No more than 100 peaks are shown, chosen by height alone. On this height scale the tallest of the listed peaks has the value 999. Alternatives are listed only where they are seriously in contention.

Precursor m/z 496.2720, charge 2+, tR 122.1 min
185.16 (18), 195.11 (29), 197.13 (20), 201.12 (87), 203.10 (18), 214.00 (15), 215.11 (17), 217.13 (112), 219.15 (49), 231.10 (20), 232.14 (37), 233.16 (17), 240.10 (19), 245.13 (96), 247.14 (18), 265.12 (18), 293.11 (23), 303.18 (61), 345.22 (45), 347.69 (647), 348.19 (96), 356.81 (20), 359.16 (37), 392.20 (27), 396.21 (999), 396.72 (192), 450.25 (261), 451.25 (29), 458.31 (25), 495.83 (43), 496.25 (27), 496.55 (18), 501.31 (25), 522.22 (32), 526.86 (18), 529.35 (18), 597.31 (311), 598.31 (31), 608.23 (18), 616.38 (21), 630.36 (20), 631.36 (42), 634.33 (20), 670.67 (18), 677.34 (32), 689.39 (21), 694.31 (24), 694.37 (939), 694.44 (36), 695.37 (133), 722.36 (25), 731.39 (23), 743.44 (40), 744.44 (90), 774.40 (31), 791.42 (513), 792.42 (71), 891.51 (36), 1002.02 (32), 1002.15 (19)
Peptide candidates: {"SLPPFFAGR": 0.99}
Modified residues: none
Monoisotopic mass: 990.5287 Da
Error: +0.8 ppm
Cleavages seen: 6 of 8
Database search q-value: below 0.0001
From protein: Exopolyphosphatase, putative (CT0099, Q8KG69)
Location: 211-219
Measured neutral mass: 990.529 Da
Order not fixed by the main ion series: S1-L2, G8-R9
Fragment ions: {"195.11": "internal PP", "201.12": "b2", "215.11": "y2-NH3", "217.13": "internal PF-CO", "232.14": "y2", "245.13": "internal PF", "303.18": "y3", "347.69": "y6 2+", "348.19": "y6 2+ iso1", "392.20": "internal PFF", "396.21": "y7 2+", "396.72": "y7 2+ iso1", "450.25": "y4", "451.25": "y4 iso1", "597.31": "y5", "598.31": "y5 iso1", "677.34": "y6-NH3", "694.37": "y6", "695.37": "y6 iso1", "774.40": "y7-NH3", "791.42": "y7", "792.42": "y7 iso1"}

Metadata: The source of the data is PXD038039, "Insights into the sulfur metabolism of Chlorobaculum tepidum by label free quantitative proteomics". organism=Chlorobaculum tepidum TLS. The sample: material: whole cell lysate; time: 40 hours post incubation. Protein digestion was performed with trypsin. Fragmentation = HCD.